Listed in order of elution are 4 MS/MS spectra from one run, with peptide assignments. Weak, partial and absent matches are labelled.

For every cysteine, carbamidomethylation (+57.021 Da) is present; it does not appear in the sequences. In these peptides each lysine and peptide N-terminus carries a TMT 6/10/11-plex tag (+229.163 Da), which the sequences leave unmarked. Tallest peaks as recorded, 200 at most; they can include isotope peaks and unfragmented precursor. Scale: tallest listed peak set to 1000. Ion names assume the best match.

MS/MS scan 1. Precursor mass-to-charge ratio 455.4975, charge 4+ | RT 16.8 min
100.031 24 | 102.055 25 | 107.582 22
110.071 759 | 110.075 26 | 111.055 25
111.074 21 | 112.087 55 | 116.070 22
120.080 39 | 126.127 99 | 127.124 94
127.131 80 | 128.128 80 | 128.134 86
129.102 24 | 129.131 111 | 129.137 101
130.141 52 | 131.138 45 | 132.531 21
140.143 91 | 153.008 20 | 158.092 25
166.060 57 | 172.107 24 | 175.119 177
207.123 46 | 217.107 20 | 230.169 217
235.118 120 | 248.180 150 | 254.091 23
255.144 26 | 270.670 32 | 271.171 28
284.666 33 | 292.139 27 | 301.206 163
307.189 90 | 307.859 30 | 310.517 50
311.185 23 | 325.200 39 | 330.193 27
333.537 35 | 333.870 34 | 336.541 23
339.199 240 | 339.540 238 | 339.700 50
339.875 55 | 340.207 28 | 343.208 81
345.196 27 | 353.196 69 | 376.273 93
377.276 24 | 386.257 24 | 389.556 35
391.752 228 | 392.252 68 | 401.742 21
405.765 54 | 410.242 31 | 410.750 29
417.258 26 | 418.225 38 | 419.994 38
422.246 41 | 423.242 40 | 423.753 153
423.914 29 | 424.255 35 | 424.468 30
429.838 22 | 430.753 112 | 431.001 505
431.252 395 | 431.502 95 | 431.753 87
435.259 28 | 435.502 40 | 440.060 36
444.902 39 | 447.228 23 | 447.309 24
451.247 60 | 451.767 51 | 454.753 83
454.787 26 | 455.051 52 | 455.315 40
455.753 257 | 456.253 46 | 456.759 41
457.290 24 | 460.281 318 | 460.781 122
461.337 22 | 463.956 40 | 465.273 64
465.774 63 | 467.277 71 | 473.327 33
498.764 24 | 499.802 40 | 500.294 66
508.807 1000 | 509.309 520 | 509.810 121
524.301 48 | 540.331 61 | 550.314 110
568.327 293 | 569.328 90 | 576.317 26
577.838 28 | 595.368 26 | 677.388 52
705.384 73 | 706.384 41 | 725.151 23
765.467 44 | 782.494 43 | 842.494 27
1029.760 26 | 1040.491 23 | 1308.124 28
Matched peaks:
y9^2+	508.81
immonium H	110.07
y9^2+ isotope	509.31
precursor-H3PO4^4+	431.00
precursor-H3PO4^4+ isotope	431.25
y8^2+	460.28
b4-H3PO4	568.33
y9^3+	339.54
y7^2+	391.75
intact tag	230.17
y1	175.12
b1	301.21
y8^2+ isotope	460.78
y9^2+ 2nd isotope	509.81
int HP	235.12
reporter	129.13
reporter	129.14
reporter	126.13
precursor-H3PO4^4+ 2nd isotope	431.50
reporter	127.12
b4-H3PO4 isotope	569.33
y8^3+	307.19
precursor-H3PO4^4+ 3rd isotope	431.75
reporter	128.13
y3	343.21
reporter	128.13
reporter	127.13
b5-H3PO4	705.38
b3-H3PO4	467.28
b5-H3PO4^2+	353.20
y7^2+ isotope	392.25
y9-NH3^2+	500.29
immonium R-NH3	112.09
y9^3+ isotope	339.88
reporter	130.14
y8-NH3^2+	451.77
int HP-CO	207.12
reporter	131.14
y7-NH3	765.47
y7	782.49
b5-H3PO4 isotope	706.38
y9^3+ 2nd isotope	340.21
int PHG	292.14
y5-NH3	595.37
y1-NH3	158.09
b8-H3PO4^2+	498.76
y3^2+	172.11
immonium H isotope	111.07
Peptide call: APS[Phospho]THPHGLIRPAR [90%] / APST[Phospho]HPHGLIRPAR [5%]
PTMs: phosphorylation on S3; Elemental formula: C74[13C]4H129N25[15N]O22P; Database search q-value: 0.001; From protein: SAM and SH3 domain-containing protein 1a isoform X1 (sash1a, A0AC58I375)

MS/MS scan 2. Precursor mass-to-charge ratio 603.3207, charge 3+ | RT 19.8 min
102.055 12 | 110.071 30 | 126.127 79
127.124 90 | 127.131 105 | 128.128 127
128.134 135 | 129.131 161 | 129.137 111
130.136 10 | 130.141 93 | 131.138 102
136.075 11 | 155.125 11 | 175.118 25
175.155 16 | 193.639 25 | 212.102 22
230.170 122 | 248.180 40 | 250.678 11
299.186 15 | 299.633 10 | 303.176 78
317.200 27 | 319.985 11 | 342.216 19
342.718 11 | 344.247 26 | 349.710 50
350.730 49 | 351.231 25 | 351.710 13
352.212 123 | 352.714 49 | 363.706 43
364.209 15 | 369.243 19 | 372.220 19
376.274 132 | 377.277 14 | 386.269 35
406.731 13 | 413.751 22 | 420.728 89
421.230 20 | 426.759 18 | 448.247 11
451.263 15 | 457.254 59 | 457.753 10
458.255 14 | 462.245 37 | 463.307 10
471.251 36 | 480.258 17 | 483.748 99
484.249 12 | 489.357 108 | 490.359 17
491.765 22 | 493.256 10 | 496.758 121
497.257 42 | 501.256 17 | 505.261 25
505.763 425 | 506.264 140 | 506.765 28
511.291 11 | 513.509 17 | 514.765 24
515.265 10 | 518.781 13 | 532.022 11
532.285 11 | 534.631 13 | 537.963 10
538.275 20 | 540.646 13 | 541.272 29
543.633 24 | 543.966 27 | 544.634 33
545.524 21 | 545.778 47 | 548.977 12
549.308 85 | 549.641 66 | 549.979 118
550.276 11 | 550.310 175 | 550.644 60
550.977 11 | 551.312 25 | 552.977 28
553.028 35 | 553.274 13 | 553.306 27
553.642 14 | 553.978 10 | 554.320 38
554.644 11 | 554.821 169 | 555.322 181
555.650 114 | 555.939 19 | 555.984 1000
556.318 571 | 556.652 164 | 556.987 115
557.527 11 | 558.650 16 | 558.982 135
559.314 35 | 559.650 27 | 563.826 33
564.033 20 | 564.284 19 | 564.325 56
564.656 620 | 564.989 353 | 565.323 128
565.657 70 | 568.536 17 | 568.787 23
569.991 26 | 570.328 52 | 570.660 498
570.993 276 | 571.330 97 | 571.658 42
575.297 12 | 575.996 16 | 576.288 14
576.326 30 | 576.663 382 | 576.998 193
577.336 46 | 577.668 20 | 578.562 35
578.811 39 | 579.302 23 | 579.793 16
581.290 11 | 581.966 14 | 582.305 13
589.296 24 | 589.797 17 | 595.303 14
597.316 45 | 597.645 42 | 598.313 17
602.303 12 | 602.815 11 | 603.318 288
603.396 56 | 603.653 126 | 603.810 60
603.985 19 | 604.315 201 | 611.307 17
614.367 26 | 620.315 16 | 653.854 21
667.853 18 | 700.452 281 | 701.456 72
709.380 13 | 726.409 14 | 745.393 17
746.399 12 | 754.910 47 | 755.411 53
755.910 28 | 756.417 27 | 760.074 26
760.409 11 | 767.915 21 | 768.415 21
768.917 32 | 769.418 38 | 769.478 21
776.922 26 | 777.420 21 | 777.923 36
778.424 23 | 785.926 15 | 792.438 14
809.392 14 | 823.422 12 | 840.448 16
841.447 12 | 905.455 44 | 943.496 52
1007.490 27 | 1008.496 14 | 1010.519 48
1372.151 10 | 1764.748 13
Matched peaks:
precursor-H3PO4^3+	570.66
b7-H3PO4^2+	505.76
precursor^3+	603.32
y4	700.45
precursor-H3PO4^3+ isotope	570.99
reporter	129.13
b7-H3PO4^2+ isotope	506.26
reporter	128.13
y1	376.27
reporter	128.13
precursor^3+ isotope	603.65
intact tag	230.17
reporter	129.14
y2	489.36
reporter	127.13
reporter	131.14
precursor-H3PO4^3+ 2nd isotope	571.33
reporter	130.14
reporter	127.12
b5^2+	420.73
reporter	126.13
y4 isotope	701.46
y4^2+	350.73
b7-H3PO4	1010.52
precursor-H2O^3+	597.32
b4^2+	363.71
precursor-H2O^3+ isotope	597.65
b6-H2O^2+	462.25
b6^2+	471.25
b1	386.27
b7-H3PO4^2+ 2nd isotope	506.77
b1^2+	193.64
y4^2+ isotope	351.23
y5-H3PO4	769.48
b5^2+ isotope	421.23
y4-NH3^2+	342.22
precursor^3+ 2nd isotope	603.99
b10-H3PO4^2+	667.85
b9-H3PO4^2+	611.31
y2 isotope	490.36
b5	840.45
b3^2+	299.19
b4^2+ isotope	364.21
y1 isotope	377.28
b4	726.41
b4-NH3	709.38
immonium E	102.06
b5 isotope	841.45
b5-NH3	823.42
y4-NH3^2+ isotope	342.72
reporter	130.14
Peptide call: RPNENTS[Phospho]PNLK [90%] / RPNENT[Phospho]SPNLK [5%]
PTMs: phosphorylation on S7; Elemental formula: C68[13C]8H129N20[15N]2O26P; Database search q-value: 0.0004; From protein: E3 ubiquitin-protein ligase rnf213-alpha-like isoform X1 (LOC100537840, A0AC58J3W9)

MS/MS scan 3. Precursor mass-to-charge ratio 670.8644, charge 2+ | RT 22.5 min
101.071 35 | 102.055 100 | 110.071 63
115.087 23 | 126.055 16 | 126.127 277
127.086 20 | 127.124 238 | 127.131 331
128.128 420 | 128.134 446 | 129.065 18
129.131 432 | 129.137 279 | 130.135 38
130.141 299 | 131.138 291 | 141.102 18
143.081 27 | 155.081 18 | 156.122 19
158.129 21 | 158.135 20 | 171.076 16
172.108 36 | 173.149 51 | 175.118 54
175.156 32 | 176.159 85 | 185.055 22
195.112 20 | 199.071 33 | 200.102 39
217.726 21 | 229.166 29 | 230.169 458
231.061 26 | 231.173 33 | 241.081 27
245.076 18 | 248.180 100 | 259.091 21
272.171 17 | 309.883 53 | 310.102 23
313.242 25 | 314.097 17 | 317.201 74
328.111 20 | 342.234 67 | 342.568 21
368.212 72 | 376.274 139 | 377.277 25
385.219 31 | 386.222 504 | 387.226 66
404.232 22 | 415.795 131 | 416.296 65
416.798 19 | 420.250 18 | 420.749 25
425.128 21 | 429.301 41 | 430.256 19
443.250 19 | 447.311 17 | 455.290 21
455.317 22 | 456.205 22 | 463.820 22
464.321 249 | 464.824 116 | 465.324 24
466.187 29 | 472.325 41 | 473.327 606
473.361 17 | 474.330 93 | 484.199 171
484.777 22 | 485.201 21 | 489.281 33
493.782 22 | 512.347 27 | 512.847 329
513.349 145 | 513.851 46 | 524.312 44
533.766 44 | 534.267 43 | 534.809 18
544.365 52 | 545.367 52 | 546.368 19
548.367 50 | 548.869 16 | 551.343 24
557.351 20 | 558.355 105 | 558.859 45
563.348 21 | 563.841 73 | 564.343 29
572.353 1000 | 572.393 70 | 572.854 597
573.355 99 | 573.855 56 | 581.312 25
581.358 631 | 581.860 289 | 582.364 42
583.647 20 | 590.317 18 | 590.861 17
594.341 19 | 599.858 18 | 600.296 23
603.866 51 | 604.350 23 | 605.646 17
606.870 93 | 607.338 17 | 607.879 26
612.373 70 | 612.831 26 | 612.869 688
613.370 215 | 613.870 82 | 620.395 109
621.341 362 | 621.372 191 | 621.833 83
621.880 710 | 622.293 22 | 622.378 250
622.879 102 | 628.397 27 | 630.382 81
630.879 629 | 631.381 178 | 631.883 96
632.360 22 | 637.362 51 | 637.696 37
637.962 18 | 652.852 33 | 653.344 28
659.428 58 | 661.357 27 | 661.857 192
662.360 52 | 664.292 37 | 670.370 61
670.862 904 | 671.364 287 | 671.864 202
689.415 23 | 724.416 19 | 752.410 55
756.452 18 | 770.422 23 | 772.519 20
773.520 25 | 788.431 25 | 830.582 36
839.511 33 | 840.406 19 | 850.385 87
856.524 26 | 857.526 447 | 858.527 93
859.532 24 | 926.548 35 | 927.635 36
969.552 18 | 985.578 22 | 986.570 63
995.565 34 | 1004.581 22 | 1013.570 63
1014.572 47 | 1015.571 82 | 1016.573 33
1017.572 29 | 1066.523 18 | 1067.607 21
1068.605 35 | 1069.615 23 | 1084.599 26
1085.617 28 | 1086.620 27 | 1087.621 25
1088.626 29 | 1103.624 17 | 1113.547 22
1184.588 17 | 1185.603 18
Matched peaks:
precursor^2+	670.86
precursor-H3PO4^2+	621.88
y2	473.33
b2-H3PO4	386.22
intact tag	230.17
y6	857.53
reporter	128.13
reporter	129.13
reporter	128.13
reporter	127.13
reporter	130.14
reporter	131.14
precursor^2+ isotope	671.36
reporter	129.14
reporter	126.13
precursor-H3PO4^2+ isotope	622.38
reporter	127.12
precursor^2+ 2nd isotope	671.86
precursor-H2O^2+	661.86
b2	484.20
y1	376.27
precursor-H3PO4^2+ 2nd isotope	622.88
y2 isotope	474.33
y6 isotope	858.53
b6-H2O	850.39
b1	317.20
y3	572.39
b2-H3PO4 isotope	387.23
y4	659.43
precursor-H2O^2+ isotope	662.36
reporter	130.14
b4-H2O	664.29
y7-H3PO4	926.55
intact tag isotope	231.17
y6-H2O	839.51
b2-H2O	466.19
y6-NH3^2+	420.75
y1 isotope	377.28
y6 2nd isotope	859.53
b6-H3PO4	770.42
y2-H2O	455.32
a2	456.21
b2 isotope	485.20
Peptide call: SS[Phospho]PTSVPK [99%]
PTMs: phosphorylation on S2; Elemental formula: C50[13C]8H100N11[15N]2O20P; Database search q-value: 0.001; From protein: Paxillin a isoform X1 (pxna, A0AC58JI50)

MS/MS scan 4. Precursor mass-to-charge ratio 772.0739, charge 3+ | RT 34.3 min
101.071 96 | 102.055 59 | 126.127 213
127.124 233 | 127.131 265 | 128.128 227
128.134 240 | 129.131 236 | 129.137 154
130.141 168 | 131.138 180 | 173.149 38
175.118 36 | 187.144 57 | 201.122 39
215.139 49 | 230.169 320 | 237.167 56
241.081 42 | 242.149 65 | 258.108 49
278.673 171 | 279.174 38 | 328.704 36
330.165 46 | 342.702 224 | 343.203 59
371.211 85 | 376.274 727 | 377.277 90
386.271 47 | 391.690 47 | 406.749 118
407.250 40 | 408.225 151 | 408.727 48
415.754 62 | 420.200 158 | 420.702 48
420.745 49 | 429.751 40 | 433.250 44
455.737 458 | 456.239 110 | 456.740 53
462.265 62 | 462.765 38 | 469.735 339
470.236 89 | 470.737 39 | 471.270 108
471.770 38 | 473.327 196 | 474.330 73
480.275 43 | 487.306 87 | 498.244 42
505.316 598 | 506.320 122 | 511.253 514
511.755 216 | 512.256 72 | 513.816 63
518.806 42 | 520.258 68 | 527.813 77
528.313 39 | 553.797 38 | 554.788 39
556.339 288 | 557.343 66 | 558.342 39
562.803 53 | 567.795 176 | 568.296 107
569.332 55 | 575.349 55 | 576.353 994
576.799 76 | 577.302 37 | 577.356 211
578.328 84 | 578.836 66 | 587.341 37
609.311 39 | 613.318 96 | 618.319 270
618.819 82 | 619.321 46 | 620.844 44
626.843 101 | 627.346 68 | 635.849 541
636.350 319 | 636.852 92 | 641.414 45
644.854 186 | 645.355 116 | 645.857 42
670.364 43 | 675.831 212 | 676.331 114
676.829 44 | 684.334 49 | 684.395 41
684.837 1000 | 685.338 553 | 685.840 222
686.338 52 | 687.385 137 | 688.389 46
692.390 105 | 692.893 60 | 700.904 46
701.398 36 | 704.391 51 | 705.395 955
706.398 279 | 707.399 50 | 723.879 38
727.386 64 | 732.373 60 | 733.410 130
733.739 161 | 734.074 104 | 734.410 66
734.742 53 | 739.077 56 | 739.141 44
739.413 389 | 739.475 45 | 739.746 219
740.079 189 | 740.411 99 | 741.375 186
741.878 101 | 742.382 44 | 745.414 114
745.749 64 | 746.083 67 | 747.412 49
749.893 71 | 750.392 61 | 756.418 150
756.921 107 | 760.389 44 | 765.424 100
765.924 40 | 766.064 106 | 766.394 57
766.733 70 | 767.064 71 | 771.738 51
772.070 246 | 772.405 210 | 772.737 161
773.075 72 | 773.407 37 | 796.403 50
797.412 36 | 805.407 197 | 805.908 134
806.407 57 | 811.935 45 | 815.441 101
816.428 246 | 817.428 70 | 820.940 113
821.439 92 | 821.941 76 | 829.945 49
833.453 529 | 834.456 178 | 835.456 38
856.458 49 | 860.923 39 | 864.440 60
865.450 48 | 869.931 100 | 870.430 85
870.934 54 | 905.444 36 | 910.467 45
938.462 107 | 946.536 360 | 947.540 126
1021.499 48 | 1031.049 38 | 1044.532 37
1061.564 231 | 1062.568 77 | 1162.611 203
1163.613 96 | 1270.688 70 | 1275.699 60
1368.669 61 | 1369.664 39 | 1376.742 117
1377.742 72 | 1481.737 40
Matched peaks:
b10^2+	684.84
y3	576.35
y4	705.40
y1	376.27
y2	505.32
b10^2+ isotope	685.34
b10-H3PO4^2+	635.85
y5	833.45
b7-H2O^2+	511.25
precursor-H3PO4^3+	739.41
y6	946.54
b6^2+	469.74
intact tag	230.17
b10-H3PO4^2+ isotope	636.35
b3-H3PO4	556.34
y4 isotope	706.40
b9-H2O^2+	618.32
reporter	127.13
precursor^3+	772.07
y5-NH3	816.43
reporter	128.13
reporter	129.13
reporter	127.12
y7	1061.56
reporter	128.13
b4-H3PO4^2+	342.70
b10^2+ 2nd isotope	685.84
precursor-H3PO4^3+ isotope	739.75
b7-H2O^2+ isotope	511.76
reporter	126.13
b10-H2O^2+	675.83
y3 isotope	577.36
precursor^3+ isotope	772.41
y8	1162.61
b12^2+	805.41
precursor-H3PO4^3+ 2nd isotope	740.08
b11^2+	741.38
reporter	131.14
y5 isotope	834.46
b8-H2O^2+	567.80
b3-H3PO4^2+	278.67
reporter	130.14
precursor^3+ 2nd isotope	772.74
b5^2+	420.20
reporter	129.14
y5-H2O^2+	408.23
b12-H3PO4^2+	756.42
y4-H2O	687.39
b12^2+ isotope	805.91
y6 isotope	947.54
y2 isotope	506.32
y10	1376.74
b10-H2O^2+ isotope	676.33
b13-H3PO4^2+	820.94
b7-H3PO4^2+	471.27
b12-H3PO4^2+ isotope	756.92
b8-H2O^2+ isotope	568.30
b6	938.46
precursor-H2O^3+	766.06
b11-H3PO4^2+	692.39
y5-H2O	815.44
b11^2+ isotope	741.88
b13^2+	869.93
precursor-H3PO4^3+ 3rd isotope	740.41
immonium Q	101.07
y8 isotope	1163.61
b13-H3PO4^2+ isotope	821.44
b10-H3PO4^2+ 2nd isotope	636.85
y1 isotope	377.28
b6^2+ isotope	470.24
y2-H2O	487.31
b13^2+ isotope	870.43
b5-H3PO4^2+	371.21
b9-H2O^2+ isotope	618.82
b8-H3PO4^2+	527.81
y7 isotope	1062.57
b8^2+	576.80
b13-H3PO4^2+ 2nd isotope	821.94
precursor^3+ 3rd isotope	773.08
y10 isotope	1377.74
b7-H2O^2+ 2nd isotope	512.26
precursor-H2O^3+ 3rd isotope	767.06
y5-NH3 isotope	817.43
b10-H3PO4	1270.69
precursor-H2O^3+ 2nd isotope	766.73
b7^2+	520.26
b3-H3PO4 isotope	557.34
int LQ	242.15
b10	1368.67
b11-H3PO4^2+ isotope	692.89
b11-H2O^2+	732.37
y9	1275.70
immonium E	102.06
b4-H3PO4^2+ isotope	343.20
precursor-H2O^3+ isotope	766.39
int TL-CO	187.14
b12^2+ 2nd isotope	806.41
b13^2+ 2nd isotope	870.93
b10^2+ 3rd isotope	686.34
b12-H2O^2+	796.40
y4 2nd isotope	707.40
b6-H3PO4^2+	420.75
b14-H3PO4^2+	856.46
int TL	215.14
int QE	258.11
b5^2+ isotope	420.70
b7-H2O	1021.50
y5-H2O^2+ isotope	408.73
b4^2+	391.69
b1	386.27
b9-H2O^2+ 2nd isotope	619.32
int LTD	330.17
y4-H2O isotope	688.39
a6	910.47
b11^2+ 2nd isotope	742.38
b10-H2O^2+ 2nd isotope	676.83
b4-H3PO4	684.40
b11	1481.74
y3-H2O	558.34
b8-H3PO4^2+ isotope	528.31
b6^2+ 2nd isotope	470.74
int VT	201.12
b10 isotope	1369.66
b13-H2O^2+	860.92
y5 2nd isotope	835.46
b3-H3PO4^2+ isotope	279.17
b7-H3PO4^2+ isotope	471.77
y7-NH3	1044.53
b8^2+ isotope	577.30
b14^2+	905.44
Peptide call: RS[Phospho]TQGVTLTDLQEAEK [55%] / RST[Phospho]QGVTLTDLQEAEK [45%]

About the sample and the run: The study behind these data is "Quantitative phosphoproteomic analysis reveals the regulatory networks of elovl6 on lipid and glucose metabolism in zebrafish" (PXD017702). Sample origin: Danio rerio. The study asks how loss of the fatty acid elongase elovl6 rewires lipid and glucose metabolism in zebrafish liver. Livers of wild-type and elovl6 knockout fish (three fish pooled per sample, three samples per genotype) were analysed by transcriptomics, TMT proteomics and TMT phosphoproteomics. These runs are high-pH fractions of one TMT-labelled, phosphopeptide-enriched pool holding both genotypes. Experimental condition: material: liver; extract: IMAC phosphopeptide enrichment; tmt mix: wild type and elovl6 knockout livers. Proteins were subjected to digestion with trypsin. The spectra come from Q Exactive Plus, and fragmentation was by HCD.